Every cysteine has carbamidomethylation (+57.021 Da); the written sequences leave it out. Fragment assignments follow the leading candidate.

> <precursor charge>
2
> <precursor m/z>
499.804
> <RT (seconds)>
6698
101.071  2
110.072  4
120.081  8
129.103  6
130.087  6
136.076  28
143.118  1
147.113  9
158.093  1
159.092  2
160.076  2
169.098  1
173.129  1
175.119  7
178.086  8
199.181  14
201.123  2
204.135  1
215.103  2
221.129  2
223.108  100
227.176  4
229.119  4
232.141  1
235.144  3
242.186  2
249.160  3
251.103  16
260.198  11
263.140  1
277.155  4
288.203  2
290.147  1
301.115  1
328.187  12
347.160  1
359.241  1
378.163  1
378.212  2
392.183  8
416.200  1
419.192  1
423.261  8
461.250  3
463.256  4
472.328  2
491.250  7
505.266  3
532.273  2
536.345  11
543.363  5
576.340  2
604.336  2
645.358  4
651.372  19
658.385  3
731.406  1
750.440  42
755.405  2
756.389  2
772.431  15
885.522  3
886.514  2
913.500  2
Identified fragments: 772.431 [y7], 199.181 [a2], 175.119 [y1], 543.363 [y5], 227.176 [b2], 658.385 [y6], 885.522 [y8], 378.212 [y7-NH3(2+)], 288.203 [y2], 472.328 [y4], 755.405 [y7-NH3], 359.241 [y3], 158.093 [y1-NH3]
Peptide: LLNDALAIR, probability 90%
Modified residues: none
Matched intensity: 14%
Bonds covered: 8 of 8
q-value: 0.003
Neutral mass: 997.593 Da
Specificity: one end was not made by the enzyme
Residues whose order the peaks leave open: none

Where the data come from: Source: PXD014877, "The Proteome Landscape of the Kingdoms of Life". Sample details: organism: Gallus gallus; fraction: high-pH fraction 7. The digest was prepared with trypsin. Instrument = Q Exactive; fragmentation = HCD.